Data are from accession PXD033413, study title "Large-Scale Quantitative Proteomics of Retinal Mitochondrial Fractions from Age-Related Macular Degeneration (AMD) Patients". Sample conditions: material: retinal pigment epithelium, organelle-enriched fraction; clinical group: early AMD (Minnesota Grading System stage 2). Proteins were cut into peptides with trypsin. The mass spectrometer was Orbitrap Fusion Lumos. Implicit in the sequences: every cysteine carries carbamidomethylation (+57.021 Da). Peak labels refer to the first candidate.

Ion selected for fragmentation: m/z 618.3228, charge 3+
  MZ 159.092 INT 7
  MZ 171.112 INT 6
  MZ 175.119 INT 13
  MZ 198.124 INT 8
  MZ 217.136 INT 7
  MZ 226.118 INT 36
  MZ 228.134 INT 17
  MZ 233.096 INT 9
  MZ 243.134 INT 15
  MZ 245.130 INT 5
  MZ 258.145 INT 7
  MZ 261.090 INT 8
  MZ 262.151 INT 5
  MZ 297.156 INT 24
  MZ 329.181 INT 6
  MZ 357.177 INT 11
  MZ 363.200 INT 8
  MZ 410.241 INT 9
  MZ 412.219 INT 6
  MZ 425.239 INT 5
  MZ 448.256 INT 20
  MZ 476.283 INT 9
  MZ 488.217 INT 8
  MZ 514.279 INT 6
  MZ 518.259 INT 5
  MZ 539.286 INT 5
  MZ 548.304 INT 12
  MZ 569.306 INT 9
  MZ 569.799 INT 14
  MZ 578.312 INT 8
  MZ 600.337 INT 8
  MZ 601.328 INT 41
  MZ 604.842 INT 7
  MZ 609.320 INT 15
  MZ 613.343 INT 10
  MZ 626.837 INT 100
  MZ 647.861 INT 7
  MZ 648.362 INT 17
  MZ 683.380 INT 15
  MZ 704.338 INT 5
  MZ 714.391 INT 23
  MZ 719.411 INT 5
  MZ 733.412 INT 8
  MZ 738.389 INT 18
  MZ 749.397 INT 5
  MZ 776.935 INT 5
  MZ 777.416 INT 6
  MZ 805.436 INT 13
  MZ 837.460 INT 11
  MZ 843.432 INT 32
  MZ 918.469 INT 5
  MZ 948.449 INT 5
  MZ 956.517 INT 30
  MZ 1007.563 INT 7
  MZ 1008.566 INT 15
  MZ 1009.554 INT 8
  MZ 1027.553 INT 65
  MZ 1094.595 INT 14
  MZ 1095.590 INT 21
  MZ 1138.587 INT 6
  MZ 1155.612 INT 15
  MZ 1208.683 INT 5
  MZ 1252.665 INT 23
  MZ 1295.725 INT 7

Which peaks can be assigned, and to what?
175.119 y1; 262.151 y2; 363.200 y3; 476.283 y4; 613.343 y5; 714.391 y6; 843.432 y7; 956.517 y8; 1027.553 y9; 514.279 y9²⁺; 1155.612 y10; 578.312 y10²⁺; 1252.665 y11; 626.837 y11²⁺; 683.380 y12²⁺; 228.134 b3; 357.177 b4; 488.217 b5; 1138.587 y10-NH3; 569.306 y10-H2O²⁺; 569.799 y10-NH3²⁺; 329.181 a4; 171.112 GL internal; 198.124 PQ-CO internal; 217.136 ML-CO internal; 226.118 PQ internal; 233.096 EM-CO internal; 243.134 LE internal; 245.130 ML internal; 261.090 EM internal; 297.156 PQA internal; 410.241 LPQA internal; 539.286 PQALE internal

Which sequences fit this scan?
GGLEMLPQALETHLTSR (prob. 99%)
Likely co-fragmented peptide: AGLGSGLSLSGLVHPELSR (3+, m/z 617.34): 601.328 y5; 738.389 y6; 837.460 y7; 1007.563 y9; 1094.595 y10